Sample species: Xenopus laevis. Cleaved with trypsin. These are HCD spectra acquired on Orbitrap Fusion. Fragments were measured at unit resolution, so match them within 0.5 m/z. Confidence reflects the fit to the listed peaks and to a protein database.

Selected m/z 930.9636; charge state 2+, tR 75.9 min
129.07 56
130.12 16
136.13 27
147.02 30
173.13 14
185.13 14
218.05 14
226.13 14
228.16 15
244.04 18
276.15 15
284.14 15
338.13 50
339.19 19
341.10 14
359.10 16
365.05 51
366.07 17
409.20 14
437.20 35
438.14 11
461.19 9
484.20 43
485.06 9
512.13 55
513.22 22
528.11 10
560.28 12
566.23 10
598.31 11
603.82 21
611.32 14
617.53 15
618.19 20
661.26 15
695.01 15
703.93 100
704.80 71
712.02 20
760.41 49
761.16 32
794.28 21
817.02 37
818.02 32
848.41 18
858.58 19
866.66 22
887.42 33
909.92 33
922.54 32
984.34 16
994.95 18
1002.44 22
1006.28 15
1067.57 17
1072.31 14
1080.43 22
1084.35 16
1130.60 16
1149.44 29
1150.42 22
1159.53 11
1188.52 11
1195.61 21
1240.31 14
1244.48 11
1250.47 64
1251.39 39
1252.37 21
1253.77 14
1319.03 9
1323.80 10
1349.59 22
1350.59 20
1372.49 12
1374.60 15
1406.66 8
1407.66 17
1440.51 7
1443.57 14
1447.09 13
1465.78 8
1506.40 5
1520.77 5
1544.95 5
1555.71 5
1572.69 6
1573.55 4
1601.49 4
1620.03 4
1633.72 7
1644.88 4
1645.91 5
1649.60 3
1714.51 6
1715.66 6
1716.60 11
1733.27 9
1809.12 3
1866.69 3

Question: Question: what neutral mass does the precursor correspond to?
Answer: That works out to 1859.913 Da: (m/z − 1.00728) × 2.

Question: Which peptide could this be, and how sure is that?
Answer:
* [Gln->pyro-Glu]-QPVGFVTFDNRAGAEAAK	0.99

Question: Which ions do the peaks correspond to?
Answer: 129.07 is y1-H2O, 147.02 is y1, 218.05 is y2, 365.05 is b4, 366.07 is b4 iso1, 484.20 is a5, 512.13 is b5, 513.22 is b5 iso1, 528.11 is y6-H2O, 611.32 is b6, 887.42 is y9, 1002.44 is y10, 1149.44 is y11, 1150.42 is y11 iso1, 1244.48 is b11, 1250.47 is y12, 1251.39 is y12 iso1, 1349.59 is y13, 1350.59 is y13 iso1, 1372.49 is b13, 1443.57 is b14, 1555.71 is b15-NH3, 1572.69 is b15, 1573.55 is b15 iso1